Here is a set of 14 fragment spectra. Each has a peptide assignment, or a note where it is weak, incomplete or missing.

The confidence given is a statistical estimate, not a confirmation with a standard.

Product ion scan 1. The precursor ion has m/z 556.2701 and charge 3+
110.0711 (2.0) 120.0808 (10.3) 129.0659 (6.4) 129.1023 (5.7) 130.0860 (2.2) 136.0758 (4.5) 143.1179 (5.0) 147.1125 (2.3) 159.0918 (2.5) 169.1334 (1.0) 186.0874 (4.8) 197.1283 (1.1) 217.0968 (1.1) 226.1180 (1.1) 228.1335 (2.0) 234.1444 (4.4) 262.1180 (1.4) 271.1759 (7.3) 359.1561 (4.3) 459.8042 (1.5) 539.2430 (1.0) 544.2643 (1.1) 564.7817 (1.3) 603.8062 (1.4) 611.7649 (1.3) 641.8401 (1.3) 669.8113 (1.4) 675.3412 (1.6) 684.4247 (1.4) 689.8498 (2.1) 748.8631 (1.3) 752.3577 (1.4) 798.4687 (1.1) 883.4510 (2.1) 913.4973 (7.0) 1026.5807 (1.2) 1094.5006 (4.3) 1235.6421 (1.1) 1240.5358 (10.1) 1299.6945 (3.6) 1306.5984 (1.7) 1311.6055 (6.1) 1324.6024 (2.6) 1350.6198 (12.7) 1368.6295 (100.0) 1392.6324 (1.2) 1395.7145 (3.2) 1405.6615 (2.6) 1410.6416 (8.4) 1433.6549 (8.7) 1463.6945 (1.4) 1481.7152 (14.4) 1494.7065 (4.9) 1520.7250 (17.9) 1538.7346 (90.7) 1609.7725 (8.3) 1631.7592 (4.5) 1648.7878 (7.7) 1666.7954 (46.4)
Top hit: GAGIGGLGITVEGPSESK with a calcium ion in place of two protons (+37.947 Da); the site is not settled
Probability: 35%
Peaks accounted for:
* 129.07 = b2
* 129.10 = y1-H2O
* 130.09 = y1-NH3
* 147.11 = y1
* 186.09 = b3
* 217.10 = y4-NH3 2+
* 228.13 = int GIG
* 234.14 = y2
* 1311.61 = y13
* 1350.62 = y14-H2O
* 1368.63 = y14
* 1405.66 = a16
* 1433.65 = b16
* 1463.69 = y15-H2O
* 1481.72 = y15
* 1520.73 = y16-H2O
* 1538.73 = y16
* 1609.77 = y17
* 1666.80 = parent

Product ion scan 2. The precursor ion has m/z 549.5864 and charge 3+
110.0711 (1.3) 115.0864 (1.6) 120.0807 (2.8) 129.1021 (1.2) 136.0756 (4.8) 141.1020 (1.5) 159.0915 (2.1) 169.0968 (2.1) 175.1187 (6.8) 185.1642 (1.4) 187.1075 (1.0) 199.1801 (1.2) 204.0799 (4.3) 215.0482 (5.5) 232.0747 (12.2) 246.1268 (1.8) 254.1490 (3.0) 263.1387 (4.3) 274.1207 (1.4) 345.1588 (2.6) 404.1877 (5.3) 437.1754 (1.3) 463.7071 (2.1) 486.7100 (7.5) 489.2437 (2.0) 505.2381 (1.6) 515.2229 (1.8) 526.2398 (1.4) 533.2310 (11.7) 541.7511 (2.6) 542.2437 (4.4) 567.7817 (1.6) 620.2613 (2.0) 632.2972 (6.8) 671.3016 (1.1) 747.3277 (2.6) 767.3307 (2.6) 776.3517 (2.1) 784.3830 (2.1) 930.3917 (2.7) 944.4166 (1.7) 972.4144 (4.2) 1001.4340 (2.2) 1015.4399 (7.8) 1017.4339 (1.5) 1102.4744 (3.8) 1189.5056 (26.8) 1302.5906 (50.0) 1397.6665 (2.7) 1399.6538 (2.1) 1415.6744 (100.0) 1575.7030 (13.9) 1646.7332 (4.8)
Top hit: AC[Carbamidomethyl]LISLGYDVENDR with a sodium ion in place of a proton (+21.982 Da) (unlocalised)
Probability: 90%
Peaks accounted for:
* 136.08 = Imm-Y
* 175.12 = y1
* 204.08 = a2
* 232.07 = b2
* 246.13 = int C[Carbamidomethyl]L-CO
* 274.12 = int C[Carbamidomethyl]L
* 345.16 = b3
* 404.19 = y3
* 515.22 = y4-H2O
* 533.23 = y4
* 632.30 = y5
* 1102.47 = y9
* 1189.51 = y10
* 1302.59 = y11
* 1397.67 = y12-H2O
* 1415.67 = y12
* 1575.70 = y13
* 1646.73 = parent

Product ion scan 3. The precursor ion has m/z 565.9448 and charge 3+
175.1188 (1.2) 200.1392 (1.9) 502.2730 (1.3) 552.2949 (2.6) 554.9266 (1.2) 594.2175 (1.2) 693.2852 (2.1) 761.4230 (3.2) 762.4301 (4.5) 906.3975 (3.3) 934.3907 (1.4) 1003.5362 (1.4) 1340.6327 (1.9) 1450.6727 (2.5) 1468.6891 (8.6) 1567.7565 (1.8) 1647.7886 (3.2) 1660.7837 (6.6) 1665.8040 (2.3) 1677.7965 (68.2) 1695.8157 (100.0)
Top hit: QVQAEVPGSPIFVMR plus a calcium ion in place of two protons (+37.947 Da), site not determined
Probability: 40%
Peaks accounted for:
* 175.12 = y1
* 200.14 = a2
* 502.27 = y9 2+
* 552.29 = y4
* 594.22 = b5
* 693.29 = b6
* 762.43 = y6
* 906.40 = a9
* 934.39 = b9
* 1003.54 = y9
* 1340.63 = y12
* 1450.67 = y13-H2O
* 1468.69 = y13
* 1567.76 = y14
* 1695.82 = parent

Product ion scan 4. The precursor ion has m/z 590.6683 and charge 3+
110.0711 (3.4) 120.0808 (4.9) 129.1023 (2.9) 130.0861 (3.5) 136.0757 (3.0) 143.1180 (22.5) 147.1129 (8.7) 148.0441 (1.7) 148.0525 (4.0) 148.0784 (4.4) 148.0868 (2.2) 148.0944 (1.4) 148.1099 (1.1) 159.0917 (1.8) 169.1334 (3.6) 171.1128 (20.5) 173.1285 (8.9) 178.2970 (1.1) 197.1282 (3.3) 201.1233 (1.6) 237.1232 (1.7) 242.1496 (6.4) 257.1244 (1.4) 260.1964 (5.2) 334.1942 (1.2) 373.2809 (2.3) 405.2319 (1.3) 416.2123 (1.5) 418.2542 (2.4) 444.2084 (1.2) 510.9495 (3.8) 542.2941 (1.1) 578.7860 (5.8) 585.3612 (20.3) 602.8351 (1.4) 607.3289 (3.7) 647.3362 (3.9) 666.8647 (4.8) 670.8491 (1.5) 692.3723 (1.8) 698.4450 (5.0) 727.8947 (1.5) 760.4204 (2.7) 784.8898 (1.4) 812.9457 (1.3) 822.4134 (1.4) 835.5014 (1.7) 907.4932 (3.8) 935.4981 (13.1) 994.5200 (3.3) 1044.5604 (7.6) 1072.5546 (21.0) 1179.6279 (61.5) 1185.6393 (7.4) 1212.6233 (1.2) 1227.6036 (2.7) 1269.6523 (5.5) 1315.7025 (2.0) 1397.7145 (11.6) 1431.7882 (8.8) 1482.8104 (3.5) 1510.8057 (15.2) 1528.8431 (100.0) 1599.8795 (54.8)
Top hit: no confident match

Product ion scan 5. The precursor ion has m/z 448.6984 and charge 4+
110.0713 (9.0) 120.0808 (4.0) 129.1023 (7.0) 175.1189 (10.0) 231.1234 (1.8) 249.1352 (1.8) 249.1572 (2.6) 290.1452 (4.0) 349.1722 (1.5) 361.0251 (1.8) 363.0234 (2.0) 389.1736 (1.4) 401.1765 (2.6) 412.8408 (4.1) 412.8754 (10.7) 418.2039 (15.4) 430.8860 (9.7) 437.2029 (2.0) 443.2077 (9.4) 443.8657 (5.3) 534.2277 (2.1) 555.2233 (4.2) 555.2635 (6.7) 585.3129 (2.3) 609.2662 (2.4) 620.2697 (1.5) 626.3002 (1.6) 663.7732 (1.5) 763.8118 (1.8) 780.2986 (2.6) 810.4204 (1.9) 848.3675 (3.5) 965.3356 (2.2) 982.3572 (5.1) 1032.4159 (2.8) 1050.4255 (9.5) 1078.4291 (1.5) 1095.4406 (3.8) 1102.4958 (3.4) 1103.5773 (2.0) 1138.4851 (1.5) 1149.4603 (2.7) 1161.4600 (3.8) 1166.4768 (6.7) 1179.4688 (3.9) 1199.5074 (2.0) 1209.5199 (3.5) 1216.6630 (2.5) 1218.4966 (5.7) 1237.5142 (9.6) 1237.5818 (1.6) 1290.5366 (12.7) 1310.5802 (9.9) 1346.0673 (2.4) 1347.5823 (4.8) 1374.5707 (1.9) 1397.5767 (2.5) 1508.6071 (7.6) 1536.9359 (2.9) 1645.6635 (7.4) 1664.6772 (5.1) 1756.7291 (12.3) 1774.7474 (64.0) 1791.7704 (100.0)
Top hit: KHEAFESDLAAHQDR and a calcium ion in place of two protons (+37.947 Da), position not fixed by the fragments
Probability: 90%
Peaks accounted for:
* 110.07 = Imm-H
* 120.08 = Imm-F
* 175.12 = y1
* 249.14 = b2-NH3
* 290.15 = y2
* 349.17 = y6 2+
* 401.18 = y3-NH3
* 418.20 = y3
* 555.26 = y4
* 626.30 = y5
* 663.77 = y11 2+
* 763.81 = y13 2+
* 780.30 = b6
* 810.42 = y7
* 965.34 = b8-NH3
* 982.36 = b8
* 1095.44 = b9
* 1138.49 = a10
* 1149.46 = b10-NH3
* 1161.46 = y10-H2O
* 1166.48 = b10
* 1179.47 = y10
* 1209.52 = a11
* 1237.51 = b11
* 1374.57 = b12
* 1397.58 = y12
* 1508.61 = y13-H2O
* 1645.66 = y14-H2O
* 1791.77 = parent

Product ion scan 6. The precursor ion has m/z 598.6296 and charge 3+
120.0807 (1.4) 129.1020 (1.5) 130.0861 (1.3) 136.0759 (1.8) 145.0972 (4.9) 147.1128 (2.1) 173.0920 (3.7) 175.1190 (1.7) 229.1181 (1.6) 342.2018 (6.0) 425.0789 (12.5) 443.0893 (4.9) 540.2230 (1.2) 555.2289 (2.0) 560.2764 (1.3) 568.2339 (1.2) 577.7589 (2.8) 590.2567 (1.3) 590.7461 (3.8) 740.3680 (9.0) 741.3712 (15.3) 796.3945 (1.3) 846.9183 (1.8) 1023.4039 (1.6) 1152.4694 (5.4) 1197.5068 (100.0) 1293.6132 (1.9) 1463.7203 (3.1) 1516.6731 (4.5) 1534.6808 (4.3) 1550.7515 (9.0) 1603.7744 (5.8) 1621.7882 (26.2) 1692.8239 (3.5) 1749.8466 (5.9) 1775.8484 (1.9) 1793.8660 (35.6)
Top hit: TAASGIPYHSEVPVSLK, carrying a calcium ion in place of two protons (+37.947 Da) at an undetermined site
Probability: 90%
Peaks accounted for:
* 129.10 = y1-H2O
* 130.09 = y1-NH3
* 136.08 = Imm-Y
* 145.10 = a2
* 147.11 = y1
* 173.09 = b2
* 846.92 = y16 2+
* 1152.47 = b11
* 1293.61 = y11
* 1463.72 = y13
* 1516.67 = b15-H2O
* 1534.68 = b15
* 1550.75 = y14
* 1603.77 = y15-H2O
* 1621.79 = y15
* 1692.82 = y16
* 1793.87 = parent

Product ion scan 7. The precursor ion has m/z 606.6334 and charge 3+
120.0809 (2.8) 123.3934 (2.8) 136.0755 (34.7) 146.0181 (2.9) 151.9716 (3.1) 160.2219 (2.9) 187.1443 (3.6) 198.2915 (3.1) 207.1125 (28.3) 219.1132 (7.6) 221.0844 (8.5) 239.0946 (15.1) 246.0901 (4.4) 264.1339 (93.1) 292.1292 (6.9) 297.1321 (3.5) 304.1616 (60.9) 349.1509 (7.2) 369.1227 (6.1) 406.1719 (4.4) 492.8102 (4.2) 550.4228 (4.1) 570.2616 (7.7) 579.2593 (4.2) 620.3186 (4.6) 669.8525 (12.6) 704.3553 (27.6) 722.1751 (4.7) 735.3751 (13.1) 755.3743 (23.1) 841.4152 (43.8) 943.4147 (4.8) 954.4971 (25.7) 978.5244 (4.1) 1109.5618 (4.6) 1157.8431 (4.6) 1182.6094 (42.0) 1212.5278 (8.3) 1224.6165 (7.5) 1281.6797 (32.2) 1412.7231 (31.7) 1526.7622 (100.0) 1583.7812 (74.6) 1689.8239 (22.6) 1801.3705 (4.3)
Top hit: AYNMVD[Carbamidomethyl]IIHSVVDER
Probability: 55%
Lower-ranked matches: [Carbamidomethyl]-AYNMVDIIHSVVDER (15%)
Peaks accounted for under the best match:
* 136.08 = Imm-Y
* 207.11 = a2
* 246.09 = int NM
* 304.16 = y2
* 349.15 = b3
* 579.26 = b5
* 620.32 = y10 2+
* 669.85 = y11 2+
* 704.36 = y6
* 735.38 = y12 2+
* 841.42 = y7
* 954.50 = y8
* 1583.78 = y13

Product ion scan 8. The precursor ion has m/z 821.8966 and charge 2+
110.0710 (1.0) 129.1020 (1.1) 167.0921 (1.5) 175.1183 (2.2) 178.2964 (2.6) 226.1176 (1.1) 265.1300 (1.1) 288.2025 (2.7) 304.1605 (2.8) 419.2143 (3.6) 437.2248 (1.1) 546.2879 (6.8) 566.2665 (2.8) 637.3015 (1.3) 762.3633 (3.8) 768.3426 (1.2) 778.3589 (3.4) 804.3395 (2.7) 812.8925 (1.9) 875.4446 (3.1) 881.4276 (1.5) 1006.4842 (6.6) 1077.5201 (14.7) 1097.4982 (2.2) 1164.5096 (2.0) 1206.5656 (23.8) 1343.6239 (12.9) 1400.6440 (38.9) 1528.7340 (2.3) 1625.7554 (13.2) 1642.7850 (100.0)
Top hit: NKH[Carbamidomethyl]EAMITDLEER
Probability: 60%
Lower-ranked matches: NK[Carbamidomethyl]HEAMITDLEER (10%); [Carbamidomethyl]-NKHEAMITDLEER (5%)
Peaks accounted for under the best match:
* 110.07 = Imm-H
* 175.12 = y1
* 226.12 = b2-NH3
* 304.16 = y2
* 419.21 = b3-H2O
* 437.22 = b3
* 546.29 = y4
* 566.27 = b4
* 637.30 = b5
* 762.36 = y6
* 768.34 = b6
* 812.89 = parent-H2O 2+
* 875.44 = y7
* 881.43 = b7
* 1006.48 = y8
* 1077.52 = y9
* 1097.50 = b9
* 1206.57 = y10
* 1400.64 = y11
* 1528.73 = y12
* 1642.79 = parent

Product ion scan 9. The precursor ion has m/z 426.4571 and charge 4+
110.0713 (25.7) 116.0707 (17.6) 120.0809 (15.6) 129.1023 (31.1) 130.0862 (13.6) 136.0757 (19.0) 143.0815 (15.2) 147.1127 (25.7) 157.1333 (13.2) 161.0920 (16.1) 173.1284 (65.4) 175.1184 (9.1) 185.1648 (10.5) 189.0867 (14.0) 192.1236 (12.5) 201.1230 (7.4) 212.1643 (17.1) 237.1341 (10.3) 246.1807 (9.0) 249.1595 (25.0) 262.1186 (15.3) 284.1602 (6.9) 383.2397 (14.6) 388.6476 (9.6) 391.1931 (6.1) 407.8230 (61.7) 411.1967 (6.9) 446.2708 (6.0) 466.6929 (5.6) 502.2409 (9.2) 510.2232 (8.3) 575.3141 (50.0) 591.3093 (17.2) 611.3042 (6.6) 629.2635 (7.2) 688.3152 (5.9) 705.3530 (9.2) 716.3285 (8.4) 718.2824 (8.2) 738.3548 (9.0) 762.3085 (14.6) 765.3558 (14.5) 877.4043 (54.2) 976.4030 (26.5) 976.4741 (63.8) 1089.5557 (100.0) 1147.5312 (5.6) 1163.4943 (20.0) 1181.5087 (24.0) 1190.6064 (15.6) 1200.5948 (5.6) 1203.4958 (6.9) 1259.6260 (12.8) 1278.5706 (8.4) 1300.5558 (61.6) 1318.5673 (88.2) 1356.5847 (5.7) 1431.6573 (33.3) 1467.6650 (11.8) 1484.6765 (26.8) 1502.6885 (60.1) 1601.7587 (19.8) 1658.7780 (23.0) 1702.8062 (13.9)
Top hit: TVAIHSDVDASSVHVK plus a calcium ion in place of two protons (+37.947 Da), site not determined
Probability: 90%
Peaks accounted for:
* 110.07 = Imm-H
* 129.10 = y1-H2O
* 130.09 = y1-NH3
* 147.11 = y1
* 173.13 = a2
* 192.12 = y3 2+
* 201.12 = b2
* 237.13 = int VH
* 246.18 = y2
* 383.24 = y3
* 411.20 = int SSVH
* 716.33 = y13 2+
* 762.31 = b7
* 976.40 = b9
* 1163.49 = y11-H2O
* 1181.51 = y11
* 1203.50 = b12-H2O
* 1300.56 = y12-H2O
* 1318.57 = y12
* 1431.66 = y13
* 1484.68 = y14-H2O
* 1502.69 = y14
* 1601.76 = y15
* 1702.81 = parent

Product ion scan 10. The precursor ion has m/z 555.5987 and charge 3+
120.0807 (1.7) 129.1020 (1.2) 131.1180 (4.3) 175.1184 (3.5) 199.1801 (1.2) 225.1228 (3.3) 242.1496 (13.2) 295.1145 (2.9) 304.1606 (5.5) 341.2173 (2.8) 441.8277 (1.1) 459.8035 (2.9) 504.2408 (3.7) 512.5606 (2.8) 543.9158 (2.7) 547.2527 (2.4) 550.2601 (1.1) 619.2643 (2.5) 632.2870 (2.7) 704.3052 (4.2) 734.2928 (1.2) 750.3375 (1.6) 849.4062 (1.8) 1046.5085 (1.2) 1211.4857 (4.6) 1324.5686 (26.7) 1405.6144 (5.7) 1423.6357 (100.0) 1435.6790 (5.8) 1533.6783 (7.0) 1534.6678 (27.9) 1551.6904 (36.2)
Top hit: IQVLQQQADDAEER with a sodium ion in place of a proton (+21.982 Da) (unlocalised)
Probability: 90%
Peaks accounted for:
* 175.12 = y1
* 225.12 = b2-NH3
* 242.15 = b2
* 304.16 = y2
* 341.22 = b3
* 504.24 = y4
* 619.26 = y5
* 1211.49 = y10
* 1324.57 = y11
* 1405.61 = y12-H2O
* 1423.64 = y12
* 1533.68 = y13-H2O
* 1534.67 = y13-NH3
* 1551.69 = y13

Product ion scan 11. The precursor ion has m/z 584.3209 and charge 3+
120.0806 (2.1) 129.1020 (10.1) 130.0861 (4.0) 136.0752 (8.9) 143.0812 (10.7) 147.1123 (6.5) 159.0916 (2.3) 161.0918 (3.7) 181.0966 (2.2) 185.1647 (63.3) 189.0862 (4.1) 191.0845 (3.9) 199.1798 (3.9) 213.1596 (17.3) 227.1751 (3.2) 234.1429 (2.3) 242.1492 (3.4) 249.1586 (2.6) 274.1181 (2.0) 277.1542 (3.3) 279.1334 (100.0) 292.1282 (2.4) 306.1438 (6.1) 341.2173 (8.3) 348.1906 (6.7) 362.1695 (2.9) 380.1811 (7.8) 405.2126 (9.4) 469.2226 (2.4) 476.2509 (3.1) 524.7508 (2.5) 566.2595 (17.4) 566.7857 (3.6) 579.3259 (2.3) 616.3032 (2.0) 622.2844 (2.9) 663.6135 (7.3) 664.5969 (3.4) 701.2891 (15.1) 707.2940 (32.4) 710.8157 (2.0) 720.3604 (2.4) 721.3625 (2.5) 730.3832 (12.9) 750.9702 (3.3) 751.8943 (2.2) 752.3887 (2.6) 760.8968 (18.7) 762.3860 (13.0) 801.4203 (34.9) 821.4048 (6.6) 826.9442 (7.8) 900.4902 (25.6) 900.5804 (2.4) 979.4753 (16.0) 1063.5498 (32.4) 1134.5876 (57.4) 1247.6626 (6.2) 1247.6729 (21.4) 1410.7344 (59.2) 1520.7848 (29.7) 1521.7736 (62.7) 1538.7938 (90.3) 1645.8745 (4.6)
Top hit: VIQYLAYVASSH[Carbamidomethyl]KSK
Probability: 50%
Lower-ranked matches: VIQYLAYVASSHK[Carbamidomethyl]SK (20%)
Peaks accounted for under the best match:
* 129.10 = y1-H2O
* 130.09 = y1-NH3
* 136.08 = Imm-Y
* 147.11 = y1
* 185.16 = a2
* 213.16 = b2
* 234.14 = y2
* 242.15 = int IQ
* 249.16 = int YL-CO
* 277.15 = int YL
* 292.13 = int QY
* 341.22 = b3
* 348.19 = int YLA
* 405.21 = int IQY
* 476.25 = int QYLA
* 730.38 = y6
* 760.90 = y13-H2O 2+
* 801.42 = y7
* 900.49 = y8
* 1063.55 = y9
* 1134.59 = y10
* 1247.67 = y11
* 1410.73 = y12
* 1520.78 = y13-H2O
* 1521.77 = y13-NH3
* 1538.79 = y13

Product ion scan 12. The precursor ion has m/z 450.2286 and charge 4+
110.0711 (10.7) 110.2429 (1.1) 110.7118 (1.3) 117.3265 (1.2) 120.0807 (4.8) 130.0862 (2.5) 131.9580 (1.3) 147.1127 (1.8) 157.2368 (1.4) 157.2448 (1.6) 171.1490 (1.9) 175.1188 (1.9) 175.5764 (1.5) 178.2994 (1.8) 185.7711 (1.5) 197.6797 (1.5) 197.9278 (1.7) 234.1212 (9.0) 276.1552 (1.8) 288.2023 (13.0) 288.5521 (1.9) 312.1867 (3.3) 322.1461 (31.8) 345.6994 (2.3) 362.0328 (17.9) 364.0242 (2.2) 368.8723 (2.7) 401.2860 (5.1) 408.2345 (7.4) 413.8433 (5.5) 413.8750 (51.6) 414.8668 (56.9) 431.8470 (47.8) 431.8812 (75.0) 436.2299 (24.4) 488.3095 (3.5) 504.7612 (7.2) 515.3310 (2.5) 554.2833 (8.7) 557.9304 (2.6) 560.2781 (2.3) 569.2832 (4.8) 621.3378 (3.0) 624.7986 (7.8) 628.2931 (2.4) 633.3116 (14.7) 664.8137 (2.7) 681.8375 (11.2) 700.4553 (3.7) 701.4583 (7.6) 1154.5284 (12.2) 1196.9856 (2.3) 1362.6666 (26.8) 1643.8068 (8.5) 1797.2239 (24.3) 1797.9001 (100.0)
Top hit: HQGLPQEVLNENLLR + a calcium ion in place of two protons (+37.947 Da) (site open)
Probability: 90%
Peaks accounted for:
* 110.07 = Imm-H
* 175.12 = y1
* 288.20 = y2
* 401.29 = y3
* 408.23 = a4
* 436.23 = b4
* 504.76 = y8 2+
* 515.33 = y4
* 560.28 = y9-H2O 2+
* 569.28 = y9 2+
* 624.80 = y10-NH3 2+
* 633.31 = y10 2+
* 681.84 = y11 2+
* 1362.67 = y11
* 1643.81 = y14-NH3
* 1797.90 = parent

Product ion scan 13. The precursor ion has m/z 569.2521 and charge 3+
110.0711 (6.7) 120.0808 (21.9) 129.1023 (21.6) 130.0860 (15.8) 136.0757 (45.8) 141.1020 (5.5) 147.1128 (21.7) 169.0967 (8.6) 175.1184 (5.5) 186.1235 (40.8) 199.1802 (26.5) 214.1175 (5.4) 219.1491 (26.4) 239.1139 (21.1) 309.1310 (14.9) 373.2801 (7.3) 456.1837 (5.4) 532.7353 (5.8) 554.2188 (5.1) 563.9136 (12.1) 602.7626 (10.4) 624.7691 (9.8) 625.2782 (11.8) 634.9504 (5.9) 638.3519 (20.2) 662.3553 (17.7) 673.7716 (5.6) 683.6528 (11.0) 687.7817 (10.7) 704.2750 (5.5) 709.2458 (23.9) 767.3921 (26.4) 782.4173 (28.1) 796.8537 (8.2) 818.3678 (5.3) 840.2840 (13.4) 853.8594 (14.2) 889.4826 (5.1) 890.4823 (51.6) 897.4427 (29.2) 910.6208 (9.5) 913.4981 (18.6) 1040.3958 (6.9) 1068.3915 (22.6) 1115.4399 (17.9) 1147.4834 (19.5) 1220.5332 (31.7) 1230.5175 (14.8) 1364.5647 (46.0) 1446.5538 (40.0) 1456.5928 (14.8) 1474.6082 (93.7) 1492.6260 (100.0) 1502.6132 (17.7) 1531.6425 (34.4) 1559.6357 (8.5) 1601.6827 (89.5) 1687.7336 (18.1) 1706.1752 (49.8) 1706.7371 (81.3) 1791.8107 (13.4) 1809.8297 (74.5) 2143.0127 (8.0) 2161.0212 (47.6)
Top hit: NVQAEEMVEFSSGLK with a calcium ion in place of two protons (+37.947 Da); the site is not settled
Probability: 90%
Peaks accounted for:
* 120.08 = Imm-F
* 129.10 = y1-H2O
* 130.09 = y1-NH3
* 147.11 = y1
* 186.12 = a2
* 214.12 = b2
* 638.35 = y6
* 709.25 = b6
* 767.39 = y7
* 840.28 = b7
* 1040.40 = a9
* 1068.39 = b9
* 1364.56 = y12
* 1446.55 = b13
* 1474.61 = y13-H2O
* 1492.63 = y13
* 1531.64 = a14
* 1559.64 = b14

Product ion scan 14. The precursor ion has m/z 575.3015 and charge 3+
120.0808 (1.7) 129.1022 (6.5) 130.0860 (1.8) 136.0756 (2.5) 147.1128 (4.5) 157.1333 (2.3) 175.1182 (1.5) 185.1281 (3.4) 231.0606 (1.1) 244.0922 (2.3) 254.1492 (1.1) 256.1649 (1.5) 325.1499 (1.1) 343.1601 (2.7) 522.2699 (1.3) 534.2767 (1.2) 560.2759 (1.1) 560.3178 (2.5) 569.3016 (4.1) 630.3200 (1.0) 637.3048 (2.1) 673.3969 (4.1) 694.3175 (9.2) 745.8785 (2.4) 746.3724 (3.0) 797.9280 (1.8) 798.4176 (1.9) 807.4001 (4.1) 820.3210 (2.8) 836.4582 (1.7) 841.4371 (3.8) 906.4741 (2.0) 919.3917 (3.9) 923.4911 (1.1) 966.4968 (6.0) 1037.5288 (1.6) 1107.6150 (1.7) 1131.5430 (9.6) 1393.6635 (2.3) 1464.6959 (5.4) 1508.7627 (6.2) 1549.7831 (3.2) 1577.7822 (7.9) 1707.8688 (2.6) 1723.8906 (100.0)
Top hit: SKQEALKNDLVEALK with a calcium ion in place of two protons (+37.947 Da) (unlocalised)
Probability: 40%
Peaks accounted for:
* 129.10 = y1-H2O
* 130.09 = y1-NH3
* 147.11 = y1
* 534.28 = y9 2+
* 569.30 = parent-H2O 3+
* 745.88 = y13-H2O 2+
* 746.37 = y13-NH3 2+
* 807.40 = y7-H2O
* 1393.66 = b12
* 1464.70 = b13
* 1508.76 = y13
* 1549.78 = a14
* 1577.78 = b14
* 1723.89 = parent

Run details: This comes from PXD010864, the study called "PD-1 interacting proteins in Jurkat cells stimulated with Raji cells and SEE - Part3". Organism(s): Homo sapiens. Protein cleavage by trypsin. Instrument: Orbitrap Fusion Lumos. Processing: isotope clusters collapsed and converted to charge 1; other peaks left as measured.